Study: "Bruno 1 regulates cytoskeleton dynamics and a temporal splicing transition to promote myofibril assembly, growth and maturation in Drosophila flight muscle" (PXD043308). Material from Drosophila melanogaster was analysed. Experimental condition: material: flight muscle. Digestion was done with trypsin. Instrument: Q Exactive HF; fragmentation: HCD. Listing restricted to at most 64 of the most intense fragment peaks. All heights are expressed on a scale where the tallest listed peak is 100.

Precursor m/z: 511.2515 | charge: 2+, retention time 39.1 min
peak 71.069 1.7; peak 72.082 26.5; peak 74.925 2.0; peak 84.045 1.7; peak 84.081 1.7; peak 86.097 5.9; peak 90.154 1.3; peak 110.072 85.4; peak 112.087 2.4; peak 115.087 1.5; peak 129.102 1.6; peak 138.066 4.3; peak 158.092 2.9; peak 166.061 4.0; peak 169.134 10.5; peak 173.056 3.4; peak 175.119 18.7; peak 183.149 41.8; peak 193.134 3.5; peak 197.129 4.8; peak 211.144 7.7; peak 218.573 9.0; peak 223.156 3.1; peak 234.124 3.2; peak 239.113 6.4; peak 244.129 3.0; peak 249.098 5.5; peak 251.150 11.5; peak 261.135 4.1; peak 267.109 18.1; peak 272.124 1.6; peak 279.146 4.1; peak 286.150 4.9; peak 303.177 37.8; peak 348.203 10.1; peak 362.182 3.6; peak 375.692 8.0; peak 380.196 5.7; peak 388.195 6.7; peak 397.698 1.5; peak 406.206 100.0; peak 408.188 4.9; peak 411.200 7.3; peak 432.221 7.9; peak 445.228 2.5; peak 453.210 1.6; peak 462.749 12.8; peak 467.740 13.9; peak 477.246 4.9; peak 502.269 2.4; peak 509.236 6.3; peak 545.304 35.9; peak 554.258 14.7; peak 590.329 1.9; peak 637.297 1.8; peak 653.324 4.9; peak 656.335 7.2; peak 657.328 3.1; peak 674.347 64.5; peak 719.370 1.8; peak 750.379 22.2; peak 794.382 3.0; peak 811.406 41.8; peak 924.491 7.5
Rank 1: DGVPVTYDR [good]
Modifications: none; Chemical formula: C44H68N12O16; Calculated mass: 1020.4876 Da; Error: +0.8 ppm; Matched intensity: 15%; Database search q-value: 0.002; Taxon: Drosophila melanogaster; Neutral mass: 1020.488 Da; Residues whose order the peaks leave open: D1-G2, Y7-D8
Labelled peaks:
72.082 imm(V)
750.379 y6
175.119 y1
554.258 y4
375.692 y6^2+
653.324 y5
173.056 b2
244.129 a3
158.092 y1-NH3
445.228 y8-NH3^2+
112.087 imm(R-NH3)
272.124 b3
453.210 y3